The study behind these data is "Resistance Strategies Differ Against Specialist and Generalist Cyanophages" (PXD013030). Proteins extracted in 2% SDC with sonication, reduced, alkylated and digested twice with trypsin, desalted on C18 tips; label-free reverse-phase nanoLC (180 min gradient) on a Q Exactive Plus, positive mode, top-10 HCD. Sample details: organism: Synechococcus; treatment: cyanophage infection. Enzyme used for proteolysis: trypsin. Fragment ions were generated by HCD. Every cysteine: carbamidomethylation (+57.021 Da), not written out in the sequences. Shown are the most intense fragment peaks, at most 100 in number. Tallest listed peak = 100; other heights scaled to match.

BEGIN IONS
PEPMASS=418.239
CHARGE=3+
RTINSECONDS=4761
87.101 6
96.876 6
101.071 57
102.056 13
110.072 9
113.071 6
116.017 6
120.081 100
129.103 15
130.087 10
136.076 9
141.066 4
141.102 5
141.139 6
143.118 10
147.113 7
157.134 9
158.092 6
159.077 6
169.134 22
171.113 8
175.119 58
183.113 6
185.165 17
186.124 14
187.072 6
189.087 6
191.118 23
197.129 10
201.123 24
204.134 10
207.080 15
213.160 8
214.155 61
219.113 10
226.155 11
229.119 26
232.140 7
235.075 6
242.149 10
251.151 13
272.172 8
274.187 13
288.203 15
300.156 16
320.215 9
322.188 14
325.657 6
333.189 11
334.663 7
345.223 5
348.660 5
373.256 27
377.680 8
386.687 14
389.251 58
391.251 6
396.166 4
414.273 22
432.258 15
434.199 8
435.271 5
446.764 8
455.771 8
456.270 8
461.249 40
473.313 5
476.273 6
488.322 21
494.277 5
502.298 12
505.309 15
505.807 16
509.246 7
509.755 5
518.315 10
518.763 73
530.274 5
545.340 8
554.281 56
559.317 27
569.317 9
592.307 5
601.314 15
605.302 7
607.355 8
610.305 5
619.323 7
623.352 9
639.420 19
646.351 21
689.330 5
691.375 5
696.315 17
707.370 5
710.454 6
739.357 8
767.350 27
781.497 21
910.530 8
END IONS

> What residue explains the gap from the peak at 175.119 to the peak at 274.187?
Peak-to-peak difference 99.068; matches valine (V), residue mass 99.068.

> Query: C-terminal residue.
The residue is arginine (R).

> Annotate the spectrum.
175.119 -> y1; 373.256 -> y3; 559.317 -> y5; 646.351 -> y6; 322.188 -> b3; 102.056 -> imm(E); 274.187 -> y2; 251.151 -> b2; 502.298 -> y4; 518.315 -> b5-H2O; 110.072 -> imm(H); 607.355 -> b6; 158.092 -> y1-NH3; 435.271 -> b4

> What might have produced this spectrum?
IHAITASGEVVR (99%)

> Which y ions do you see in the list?
y1, y2, y3, y4, y5 and y6.

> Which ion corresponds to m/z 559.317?
m/z 559.317 is labelled y5, which refers to the last 5 residues (GEVVR), charge 1+.